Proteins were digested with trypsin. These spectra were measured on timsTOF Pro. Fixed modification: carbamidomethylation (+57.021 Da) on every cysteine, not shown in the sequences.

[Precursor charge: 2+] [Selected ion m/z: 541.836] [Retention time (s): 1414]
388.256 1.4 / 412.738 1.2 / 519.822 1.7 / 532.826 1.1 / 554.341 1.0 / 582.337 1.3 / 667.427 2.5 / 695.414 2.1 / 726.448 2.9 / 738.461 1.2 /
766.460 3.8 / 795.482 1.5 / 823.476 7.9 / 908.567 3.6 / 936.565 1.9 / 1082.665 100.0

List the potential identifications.
TVRPGAIAGLK (prob. 99%)

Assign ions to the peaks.
1082.67 precursor | 823.48 b9 | 766.46 b8 | 908.57 a10 | 726.45 y8 | 667.43 a7 | 695.41 b7 | 936.57 b10 | 795.48 a9 | 388.26 y4 | 582.34 b6 | 738.46 a8 | 532.83 precursor-H2O++ | 554.34 a6

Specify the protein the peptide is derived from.
histidine kinase (CCNA_03675, A0A0H3CCT3), residues 491 to 501.

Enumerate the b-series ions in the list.
b6, b7, b8, b9 and b10.

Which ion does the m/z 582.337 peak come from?
Ion b6 is the peak at m/z 582.337: the first 6 residues (TVRPGA), charge 1+.

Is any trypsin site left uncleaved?
None.